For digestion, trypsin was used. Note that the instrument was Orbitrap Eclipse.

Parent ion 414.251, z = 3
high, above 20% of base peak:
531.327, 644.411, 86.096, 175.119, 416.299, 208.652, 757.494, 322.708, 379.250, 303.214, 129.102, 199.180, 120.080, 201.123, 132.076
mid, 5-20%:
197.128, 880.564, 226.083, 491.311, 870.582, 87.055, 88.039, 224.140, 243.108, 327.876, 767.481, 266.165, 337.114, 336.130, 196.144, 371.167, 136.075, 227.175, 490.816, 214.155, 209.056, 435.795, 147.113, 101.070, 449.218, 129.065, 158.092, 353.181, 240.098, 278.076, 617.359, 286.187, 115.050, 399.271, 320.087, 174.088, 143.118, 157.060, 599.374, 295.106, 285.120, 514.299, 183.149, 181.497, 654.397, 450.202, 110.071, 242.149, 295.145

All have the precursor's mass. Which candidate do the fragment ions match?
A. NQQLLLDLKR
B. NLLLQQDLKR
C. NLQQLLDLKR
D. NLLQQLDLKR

It is A, NQQLLLDLKR. Totals of matched b and y ions: 14 for A, 6 for B, 10 for C and 8 for D.

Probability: 99%
What each peak is:
- 175.119: y1
- 303.214: y2
- 416.299: y3
- 208.652: y3++
- 531.327: y4
- 266.165: y4++
- 644.411: y5
- 322.708: y5++
- 757.494: y6
- 379.250: y6++
- 870.582: y7
- 435.795: y7++
- 243.108: b2
- 371.167: b3
- 158.092: y1-NH3
- 286.187: y2-NH3
- 399.271: y3-NH3
- 514.299: y4-NH3
- 490.816: y8-H2O++
- 491.311: y8-NH3++
- 226.083: b2-NH3
- 87.055: a1
- 199.180: internal LL-CO
- 214.155: internal QL-CO
- 227.175: internal LL
- 242.149: internal QL
- 86.096: imm L/I
- 88.039: imm D
- 101.070: imm Q